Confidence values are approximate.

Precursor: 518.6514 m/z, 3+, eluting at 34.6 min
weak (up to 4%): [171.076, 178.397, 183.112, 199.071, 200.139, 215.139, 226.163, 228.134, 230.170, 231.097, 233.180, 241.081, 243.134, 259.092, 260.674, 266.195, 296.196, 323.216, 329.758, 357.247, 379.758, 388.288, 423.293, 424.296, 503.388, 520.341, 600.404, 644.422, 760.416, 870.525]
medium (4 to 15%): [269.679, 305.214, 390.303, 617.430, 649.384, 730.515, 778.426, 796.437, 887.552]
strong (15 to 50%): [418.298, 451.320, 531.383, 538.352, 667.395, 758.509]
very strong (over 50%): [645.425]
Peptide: [+304.2071]-ILNIEESK[+304.2071] [very strong, 99%]
Precursor error: +0.1 ppm
Intensity explained: 90%
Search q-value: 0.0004
Protein match: Mitochondrial import inner membrane translocase subunit TIM16 (PAM16, P42949)
Species: Saccharomyces cerevisiae
Order not fixed by the main ion series: none
Peak labels: y1 = 451.320 | y1++ = 226.163 | y2 = 538.352 | y2++ = 269.679 | y3 = 667.395 | y4 = 796.437 | b1 = 418.298 | b2 = 531.383 | b3 = 645.425 | b4 = 758.509 | b5 = 887.552 | y2-H2O = 520.341 | y2-H2O++ = 260.674 | y3-H2O = 649.384 | y4-H2O = 778.426 | b5-NH3 = 870.525 | a1 = 390.303 | a2 = 503.388 | a3 = 617.430 | a4 = 730.515 | LN-CO internal = 200.139 | IE-CO internal = 215.139 | LN internal = 228.134 | EE-CO internal = 231.097 | EE-H2O internal = 241.081 | IE internal = 243.134 | EE internal = 259.092 | intact tag = 305.214

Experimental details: The biological material was derived from Saccharomyces cerevisiae. Sample details: strain: W303; material: cells; genotype: wild type; medium: YEPD (yeast extract, peptone, glucose); method: TMT isobaric labelling. The digest was prepared with trypsin. Peptide fragmentation: HCD.